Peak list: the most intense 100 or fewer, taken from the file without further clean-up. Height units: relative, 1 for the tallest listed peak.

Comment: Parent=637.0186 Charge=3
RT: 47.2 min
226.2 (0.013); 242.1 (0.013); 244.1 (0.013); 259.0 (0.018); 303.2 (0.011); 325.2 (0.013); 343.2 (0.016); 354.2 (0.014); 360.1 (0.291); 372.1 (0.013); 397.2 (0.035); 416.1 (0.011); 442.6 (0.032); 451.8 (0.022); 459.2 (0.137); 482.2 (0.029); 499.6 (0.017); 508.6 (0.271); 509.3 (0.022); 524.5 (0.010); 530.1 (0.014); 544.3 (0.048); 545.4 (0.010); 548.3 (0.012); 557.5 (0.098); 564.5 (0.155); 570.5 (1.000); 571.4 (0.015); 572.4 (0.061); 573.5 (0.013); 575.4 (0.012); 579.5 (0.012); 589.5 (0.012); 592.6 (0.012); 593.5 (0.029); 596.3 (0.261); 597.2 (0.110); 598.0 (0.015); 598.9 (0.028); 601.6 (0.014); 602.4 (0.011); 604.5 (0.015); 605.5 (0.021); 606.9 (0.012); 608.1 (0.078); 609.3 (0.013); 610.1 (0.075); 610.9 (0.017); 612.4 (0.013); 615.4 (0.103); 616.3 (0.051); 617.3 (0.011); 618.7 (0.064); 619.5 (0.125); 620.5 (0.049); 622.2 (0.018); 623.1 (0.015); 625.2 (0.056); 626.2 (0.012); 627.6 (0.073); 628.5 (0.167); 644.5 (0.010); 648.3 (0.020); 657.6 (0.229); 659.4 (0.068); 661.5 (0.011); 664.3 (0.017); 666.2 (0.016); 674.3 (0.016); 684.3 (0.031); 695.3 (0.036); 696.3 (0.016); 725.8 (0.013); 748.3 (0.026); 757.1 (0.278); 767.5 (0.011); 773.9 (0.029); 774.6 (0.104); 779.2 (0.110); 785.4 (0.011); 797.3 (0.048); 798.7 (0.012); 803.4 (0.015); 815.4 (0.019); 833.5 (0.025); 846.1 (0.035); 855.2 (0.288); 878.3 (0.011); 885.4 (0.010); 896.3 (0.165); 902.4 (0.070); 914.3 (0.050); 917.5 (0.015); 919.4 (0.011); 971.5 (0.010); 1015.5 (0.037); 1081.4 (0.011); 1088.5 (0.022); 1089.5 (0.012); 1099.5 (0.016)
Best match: AEPVPKPPPETAVPPGTPK (confidence 99%)
Modified residues: none; Chemical formula: C88H141N21O26; Calculated mass: 1908.0357 Da; Share of listed intensity explained: 46%; Bonds covered: 7 of 18; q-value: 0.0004; Order not shown by the fragments: A1-E2, P3-V4, P5-P7, P8-T11, P14-T17, P18-K19
Matched peaks: 360.1 = b7^2 | 397.2 = b4 | 482.2 = y5-NH3 | 570.5 = y17^3 | 572.4 = b11^2 | 596.3 = y6 | 597.2 = y6+i | 598.9 = b12-H2O^2 | 657.6 = b13^2 | 695.3 = y7 | 696.3 = y7+i | 757.1 = y15^2 | 833.5 = b17^2 | 855.2 = y17^2

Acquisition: Species in the dataset: Mus musculus and Rattus norvegicus. Sample details: material: brain plasma membrane-enriched fraction; extract: solubilised in ComplexioLyte CL-91. Digested with trypsin. The fragment scans are low resolution (about ±0.5 m/z).